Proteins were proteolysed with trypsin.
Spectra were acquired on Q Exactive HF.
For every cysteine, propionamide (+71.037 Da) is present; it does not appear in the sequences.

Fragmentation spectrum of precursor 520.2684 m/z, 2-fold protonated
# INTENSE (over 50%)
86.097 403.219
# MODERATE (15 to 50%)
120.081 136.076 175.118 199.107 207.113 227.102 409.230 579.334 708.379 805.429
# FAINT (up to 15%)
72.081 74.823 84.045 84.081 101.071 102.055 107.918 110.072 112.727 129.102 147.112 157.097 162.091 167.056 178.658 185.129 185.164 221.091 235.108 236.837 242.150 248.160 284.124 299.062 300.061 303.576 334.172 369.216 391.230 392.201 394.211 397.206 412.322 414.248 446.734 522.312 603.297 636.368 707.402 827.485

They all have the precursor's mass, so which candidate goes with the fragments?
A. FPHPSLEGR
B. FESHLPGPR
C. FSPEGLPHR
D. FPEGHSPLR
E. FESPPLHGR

C fits best. Matched b and y ions stand at 2 for A, 2 for B, 9 for C, 2 for D and 3 for E.

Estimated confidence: 0.99
Annotated peaks: 175.118 [y1]; 409.230 [y3]; 522.312 [y4]; 579.334 [y5]; 708.379 [y6]; 805.429 [y7]; 403.219 [y7++]; 446.734 [y8++]; 235.108 [b2]; 392.201 [y3-NH3]; 394.211 [y7-H2O++]; 207.113 [a2]; 199.107 [internal PE-CO]; 227.102 [internal PE]; 284.124 [internal PEG]; 397.206 [internal PEGL]; 84.045 [imm. E-H2O]; 86.097 [imm. L/I]; 102.055 [imm. E]; 110.072 [imm. H]; 120.081 [imm. F]